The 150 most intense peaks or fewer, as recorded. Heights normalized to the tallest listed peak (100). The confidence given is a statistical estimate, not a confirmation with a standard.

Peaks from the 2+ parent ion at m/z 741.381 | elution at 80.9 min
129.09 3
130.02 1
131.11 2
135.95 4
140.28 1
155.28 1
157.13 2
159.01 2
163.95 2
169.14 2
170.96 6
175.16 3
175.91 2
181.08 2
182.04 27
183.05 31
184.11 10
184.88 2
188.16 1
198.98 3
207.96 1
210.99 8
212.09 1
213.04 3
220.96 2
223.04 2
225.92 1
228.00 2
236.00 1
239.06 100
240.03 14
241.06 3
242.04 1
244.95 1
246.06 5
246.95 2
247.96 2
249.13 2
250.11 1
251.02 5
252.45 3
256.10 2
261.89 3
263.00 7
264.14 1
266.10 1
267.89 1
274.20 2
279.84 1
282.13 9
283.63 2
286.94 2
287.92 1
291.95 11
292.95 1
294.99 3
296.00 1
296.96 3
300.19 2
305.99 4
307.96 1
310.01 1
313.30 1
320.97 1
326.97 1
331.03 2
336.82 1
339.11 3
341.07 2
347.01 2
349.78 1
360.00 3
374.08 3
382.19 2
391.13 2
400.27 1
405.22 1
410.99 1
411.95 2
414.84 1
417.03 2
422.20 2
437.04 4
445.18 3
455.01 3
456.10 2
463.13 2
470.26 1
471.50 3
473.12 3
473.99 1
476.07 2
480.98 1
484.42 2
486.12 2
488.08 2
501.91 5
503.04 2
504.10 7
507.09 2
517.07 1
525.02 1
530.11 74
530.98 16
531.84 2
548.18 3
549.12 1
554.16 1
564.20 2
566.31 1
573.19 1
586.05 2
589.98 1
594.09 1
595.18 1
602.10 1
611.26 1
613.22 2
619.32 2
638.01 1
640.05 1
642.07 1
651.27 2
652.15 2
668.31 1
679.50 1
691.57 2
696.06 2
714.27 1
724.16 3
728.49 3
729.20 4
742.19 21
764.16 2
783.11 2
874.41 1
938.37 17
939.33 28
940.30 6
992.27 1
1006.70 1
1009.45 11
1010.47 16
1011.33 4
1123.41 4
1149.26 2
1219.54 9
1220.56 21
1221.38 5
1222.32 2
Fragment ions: 135.95 (imm. Y), 175.16 (y1), 263.00 (b2), 274.20 (y2), 360.00 (b3), 437.04 (y3), 445.18 (a4), 455.01 (b4-H2O), 473.12 (b4), 548.18 (y4-NH3), 549.12 (y4-NH3 M+1), 938.37 (y7), 1009.45 (y8), 1219.54 (y10)
Best candidate: DM[+15.9949]PIAPIYQYVR (0.90)
PTMs: oxidation on M2
Elemental formula: C68H104N16O19S
Calculated monoisotopic mass: 1480.7384 Da
Intensity explained: 10%
Bonds covered: 7 of 11
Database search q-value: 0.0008
Order taken from the database: D1-M2, P6-Q9

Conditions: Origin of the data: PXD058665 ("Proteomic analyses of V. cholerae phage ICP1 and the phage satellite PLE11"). The study's record names Vibrio cholerae O1 biovar El Tor str. N16961 and Vibrio phage ICP1_2006_E. Sample details: strain: ICP1_2006_Dha_E deltaCRISPR deltacas2-3; material: purified ICP1 virions; genotype: PLE-negative host; treatment: infection with ICP1_2006_Dha_E deltaCRISPR deltacas2-3 at MOI 2.5. Digest: trypsin. The instrument was Orbitrap Fusion Lumos, and the fragmentation method was HCD. MS2 resolution: low (0.5 m/z tolerance).